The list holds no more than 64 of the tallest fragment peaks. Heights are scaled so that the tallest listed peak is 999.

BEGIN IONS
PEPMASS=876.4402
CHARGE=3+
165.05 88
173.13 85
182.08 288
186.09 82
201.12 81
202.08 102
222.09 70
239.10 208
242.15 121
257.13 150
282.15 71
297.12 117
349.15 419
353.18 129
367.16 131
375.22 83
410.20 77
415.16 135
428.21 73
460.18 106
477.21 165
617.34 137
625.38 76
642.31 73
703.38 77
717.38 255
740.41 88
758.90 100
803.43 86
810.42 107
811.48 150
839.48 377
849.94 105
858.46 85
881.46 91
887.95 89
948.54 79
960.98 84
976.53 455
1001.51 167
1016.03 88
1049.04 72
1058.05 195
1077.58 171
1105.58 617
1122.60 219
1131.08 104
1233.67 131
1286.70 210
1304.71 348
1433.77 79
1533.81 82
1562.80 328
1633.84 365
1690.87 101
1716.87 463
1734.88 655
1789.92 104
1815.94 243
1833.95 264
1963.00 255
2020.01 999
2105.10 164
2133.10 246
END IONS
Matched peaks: {"173.13": "internal-TV-CO", "182.08": "y1", "186.09": "internal-QG", "201.12": "internal-TV", "202.08": "b2", "239.10": "y2", "242.15": "internal-LQ", "257.13": "internal-QQ", "349.15": "y3-H2O", "367.16": "y3", "428.21": "internal-EGLQ", "477.21": "y4-H2O", "617.34": "b11++", "717.38": "b13++", "740.41": "b7", "811.48": "a8", "839.48": "b8", "948.54": "a9", "976.53": "b9", "1001.51": "b19-H2O++", "1058.05": "b20-H2O++", "1077.58": "a10", "1105.58": "b10", "1131.08": "b21++", "1233.67": "b11", "1286.70": "b12-H2O", "1304.71": "b12", "1562.80": "b14", "1633.84": "b15", "1716.87": "b16-H2O", "1734.88": "b16", "1815.94": "b17-H2O", "1833.95": "b17", "1963.00": "b18", "2020.01": "b19", "2105.10": "a20", "2133.10": "b20"}
Rank 1: SNPVRVSVHEKAEEATVEGLQQGY
Probability correct: 0.99
Formula: C112H179N33O40; Calculated monoisotopic mass: 2626.2987 Da; Intensity explained: 78%; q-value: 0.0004; Source protein: ATP-dependent RNA helicase (B0511.6, O61815); Position in protein: 270-293; Species: Caenorhabditis elegans; Order not shown by the fragments: S1-N2, P3-S7

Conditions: This sample is of Caenorhabditis elegans origin. Experimental condition: strain: syp-4::ha(ie29); gfp::cosa-1(meIs8); genotype: HA-tagged SYP-4, GFP-tagged COSA-1; material: meiotic nuclei from germline; time: young adult (48 hours after L1); medium: peptone-enriched nematode growth medium with E. coli OP50; treatment: bait: anti-HA antibody (SYP-4::HA); extract: anti-HA immunoprecipitation, in-gel digestion. Proteolytic enzyme: chymotrypsin.